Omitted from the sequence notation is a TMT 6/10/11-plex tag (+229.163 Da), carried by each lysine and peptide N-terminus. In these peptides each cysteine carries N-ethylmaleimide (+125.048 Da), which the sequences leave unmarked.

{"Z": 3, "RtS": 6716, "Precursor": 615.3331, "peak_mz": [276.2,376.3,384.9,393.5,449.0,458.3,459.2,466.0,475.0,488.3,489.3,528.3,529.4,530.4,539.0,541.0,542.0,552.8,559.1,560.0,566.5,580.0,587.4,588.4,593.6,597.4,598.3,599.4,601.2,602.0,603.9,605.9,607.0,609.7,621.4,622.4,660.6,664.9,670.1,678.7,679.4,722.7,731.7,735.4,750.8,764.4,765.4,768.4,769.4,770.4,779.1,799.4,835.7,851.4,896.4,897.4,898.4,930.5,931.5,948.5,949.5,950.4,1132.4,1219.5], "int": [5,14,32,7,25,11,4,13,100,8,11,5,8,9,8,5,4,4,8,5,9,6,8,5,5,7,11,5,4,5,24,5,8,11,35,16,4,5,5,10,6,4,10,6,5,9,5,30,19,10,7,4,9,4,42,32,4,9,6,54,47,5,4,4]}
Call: LDYFQPSFESLIR 99%
Modifications: only the fixed ones | Elemental formula: C84[13C]4H131N18[15N]O24 | Calculated mass: 1842.9719 Da | Share of listed intensity explained: 52% | Protein: Bridging integrator 3 (Bin3, Q9JI08) | Residues: 191-203
Fragment annotation:
384.9  b4^2+
458.3  b2
459.2  b2 13C
475.0  y8^2+
488.3  y4
539.0  y9^2+
609.7  p-H2O^3+
621.4  b3
622.4  b3 13C
678.7  b9^2+
764.4  y6
765.4  y6 13C
768.4  b4
769.4  b4 13C
779.1  b11^2+
835.7  b12^2+
851.4  y7
896.4  b5
930.5  y8-H2O
948.5  y8

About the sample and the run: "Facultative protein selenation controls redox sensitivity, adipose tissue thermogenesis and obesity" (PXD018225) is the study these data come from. Material from Mus musculus was analysed. The digest was prepared with trypsin. For these measurements the instrument was LTQ Orbitrap Velos and fragmentation was done by CID. Low-resolution MS/MS; allow 0.5 m/z on fragment masses.